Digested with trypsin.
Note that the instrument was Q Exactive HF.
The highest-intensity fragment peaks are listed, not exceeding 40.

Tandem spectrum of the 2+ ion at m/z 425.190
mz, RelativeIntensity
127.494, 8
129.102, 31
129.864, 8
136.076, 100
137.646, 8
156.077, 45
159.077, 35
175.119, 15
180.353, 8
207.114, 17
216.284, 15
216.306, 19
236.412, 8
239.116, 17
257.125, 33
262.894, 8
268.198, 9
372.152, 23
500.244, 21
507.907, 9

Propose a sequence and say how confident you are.
DAYKDTH
P(correct): 98%

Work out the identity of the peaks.
imm Y (136.076) | y1+ (156.077) | a2+ (159.077) | y2-H2O+ (239.116) | y2+ (257.125) | y3+ (372.152) | y4+ (500.244)

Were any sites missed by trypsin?
The count is 1, after K4.

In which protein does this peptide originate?
Cell surface glycoprotein 1 (ALT_5444, A0AAN4TBB7, Aspergillus lentulus), residues 195 to 201; number of other genes with the same peptide: 2.

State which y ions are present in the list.
y1, y2, y3 and y4.